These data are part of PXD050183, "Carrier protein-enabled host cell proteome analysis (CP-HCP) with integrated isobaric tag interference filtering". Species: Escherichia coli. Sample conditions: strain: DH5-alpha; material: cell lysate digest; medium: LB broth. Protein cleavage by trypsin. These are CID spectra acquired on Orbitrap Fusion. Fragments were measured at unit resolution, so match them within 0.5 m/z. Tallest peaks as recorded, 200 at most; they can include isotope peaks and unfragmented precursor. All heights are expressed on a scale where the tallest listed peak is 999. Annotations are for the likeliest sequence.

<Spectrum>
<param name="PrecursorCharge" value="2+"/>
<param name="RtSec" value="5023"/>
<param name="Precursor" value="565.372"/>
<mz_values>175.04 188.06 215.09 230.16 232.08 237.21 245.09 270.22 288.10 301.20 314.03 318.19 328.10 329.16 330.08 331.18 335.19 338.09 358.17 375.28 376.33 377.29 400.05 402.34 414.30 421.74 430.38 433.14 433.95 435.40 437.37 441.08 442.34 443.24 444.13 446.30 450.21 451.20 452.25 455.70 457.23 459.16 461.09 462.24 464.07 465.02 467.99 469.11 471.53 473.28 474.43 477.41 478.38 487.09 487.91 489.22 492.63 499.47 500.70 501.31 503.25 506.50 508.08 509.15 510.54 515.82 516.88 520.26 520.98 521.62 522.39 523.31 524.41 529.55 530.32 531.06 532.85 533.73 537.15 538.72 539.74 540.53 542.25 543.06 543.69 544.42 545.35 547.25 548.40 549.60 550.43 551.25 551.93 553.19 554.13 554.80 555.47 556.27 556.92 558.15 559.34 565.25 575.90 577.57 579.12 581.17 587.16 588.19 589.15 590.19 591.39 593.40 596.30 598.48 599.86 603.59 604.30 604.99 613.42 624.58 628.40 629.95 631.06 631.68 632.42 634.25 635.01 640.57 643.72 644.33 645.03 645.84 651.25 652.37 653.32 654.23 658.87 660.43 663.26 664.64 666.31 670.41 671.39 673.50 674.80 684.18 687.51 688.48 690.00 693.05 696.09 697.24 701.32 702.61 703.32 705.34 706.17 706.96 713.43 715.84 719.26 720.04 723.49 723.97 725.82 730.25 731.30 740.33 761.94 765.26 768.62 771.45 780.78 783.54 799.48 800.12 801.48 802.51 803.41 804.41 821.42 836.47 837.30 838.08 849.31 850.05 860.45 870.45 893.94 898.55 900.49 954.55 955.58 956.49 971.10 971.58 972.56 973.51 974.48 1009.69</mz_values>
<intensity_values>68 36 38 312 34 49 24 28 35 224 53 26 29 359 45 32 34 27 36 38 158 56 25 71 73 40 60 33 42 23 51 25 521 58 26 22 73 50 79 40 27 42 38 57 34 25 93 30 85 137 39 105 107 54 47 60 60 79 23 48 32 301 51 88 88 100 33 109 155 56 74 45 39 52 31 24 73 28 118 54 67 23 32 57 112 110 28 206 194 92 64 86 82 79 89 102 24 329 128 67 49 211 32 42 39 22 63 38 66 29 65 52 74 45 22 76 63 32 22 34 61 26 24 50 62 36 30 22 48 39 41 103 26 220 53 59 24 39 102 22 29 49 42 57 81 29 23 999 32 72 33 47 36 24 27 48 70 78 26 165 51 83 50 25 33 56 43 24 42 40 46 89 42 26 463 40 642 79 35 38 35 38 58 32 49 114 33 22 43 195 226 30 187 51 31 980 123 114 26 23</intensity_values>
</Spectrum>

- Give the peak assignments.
  175.04 = y1, 232.08 = y2, 478.38 = y4, 688.48 = y6, 801.48 = y7, 329.16 = b1, 442.34 = b2, 652.37 = b4, 799.48 = b5, 898.55 = b6, 955.58 = b7, 301.20 = a1, 414.30 = a2, 771.45 = a5, 556.27 = parent-H2O²⁺, 443.24 = b2 isotope, 653.32 = b4 isotope, 802.51 = y7 isotope, 956.49 = b7 isotope

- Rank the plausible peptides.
  [TMT6plex]-VIPLFVGR (high)